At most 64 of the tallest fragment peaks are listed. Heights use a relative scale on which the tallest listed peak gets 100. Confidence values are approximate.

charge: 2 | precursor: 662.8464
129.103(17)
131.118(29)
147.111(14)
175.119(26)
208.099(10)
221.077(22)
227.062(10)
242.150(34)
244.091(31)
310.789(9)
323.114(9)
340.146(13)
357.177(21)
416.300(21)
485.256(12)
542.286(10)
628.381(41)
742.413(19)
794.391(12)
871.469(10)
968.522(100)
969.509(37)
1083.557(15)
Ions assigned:
- 175.12: y1
- 416.30: y3
- 628.38: y5
- 742.41: y6
- 871.47: y7
- 968.52: y8
- 1083.56: y9
- 542.29: y9²⁺
- 242.15: b2
- 357.18: b3
- 340.15: b3-NH3
Rank 1: IQDPENPDLKR (prob. 99%)
Mods: none
Chemical formula: C56H93N17O20
Calculated mass: 1323.6783 Da
Precursor mass error: -0.0 ppm
Intensity explained: 59%
Cleavages seen: 7 of 10
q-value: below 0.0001
From protein: Oligopeptide transport system permease protein AmiC (amiC, P0A4M7)
Position in protein: 148-158
Protein's organism: Streptococcus pneumoniae
Neutral mass: 1323.678 Da
Residues the ladder does not order: I1-Q2, P7-D8, L9-K10

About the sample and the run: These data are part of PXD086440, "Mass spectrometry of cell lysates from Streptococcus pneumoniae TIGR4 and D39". Species in the dataset: Streptococcus pneumoniae TIGR4 and Streptococcus pneumoniae D39. The sample: strain: TIGR4; genotype: wild type; material: cell lysate; extract: size-exclusion fractions 4-5, >10 kDa, SDS-PAGE band. The peptides result from digestion with trypsin. The mass spectrometer used for acquisition was Q Exactive HF.